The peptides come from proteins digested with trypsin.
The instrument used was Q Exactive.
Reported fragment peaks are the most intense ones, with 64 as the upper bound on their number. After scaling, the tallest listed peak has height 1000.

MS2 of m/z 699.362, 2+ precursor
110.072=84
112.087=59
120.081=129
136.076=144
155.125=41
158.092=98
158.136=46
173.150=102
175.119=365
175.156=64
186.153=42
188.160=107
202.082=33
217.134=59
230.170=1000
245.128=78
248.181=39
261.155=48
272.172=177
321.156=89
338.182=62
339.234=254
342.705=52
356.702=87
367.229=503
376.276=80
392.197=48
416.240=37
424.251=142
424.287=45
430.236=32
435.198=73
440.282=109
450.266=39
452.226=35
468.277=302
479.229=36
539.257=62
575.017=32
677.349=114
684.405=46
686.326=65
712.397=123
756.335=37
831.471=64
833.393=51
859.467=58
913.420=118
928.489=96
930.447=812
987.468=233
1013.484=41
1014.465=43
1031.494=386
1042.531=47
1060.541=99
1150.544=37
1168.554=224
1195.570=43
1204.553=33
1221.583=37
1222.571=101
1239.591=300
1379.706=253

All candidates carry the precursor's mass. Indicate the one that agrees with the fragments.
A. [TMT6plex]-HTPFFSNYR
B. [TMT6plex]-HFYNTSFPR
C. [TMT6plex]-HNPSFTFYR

It is A, [TMT6plex]-HTPFFSNYR.

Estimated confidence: 0.99
Peak labels: 110.072: imm(H), 112.087: imm(R-17), 120.081: imm(F), 136.076: imm(Y), 158.092: y1-17, 175.119: y1, 202.082: SN internal, 217.134: PF-28 internal, 230.170: tag ion, 245.128: PF internal, 321.156: y2-17, 338.182: y2, 339.234: a1, 356.702: b4^2, 367.229: b1, 392.197: PFF internal, 430.236: b5^2, 435.198: y3-17, 440.282: a2, 450.266: b2-18, 452.226: y3, 468.277: b2, 479.229: PFFS internal, 539.257: y4, 684.405: a4, 686.326: y5, 712.397: b4, 756.335: PFFSNY internal, 831.471: a5, 833.393: y6, 859.467: b5, 913.420: y7-17, 928.489: b6-18, 930.447: y7, 1013.484: y8-18, 1014.465: y8-17, 1031.494: y8, 1042.531: b7-18, 1060.541: b7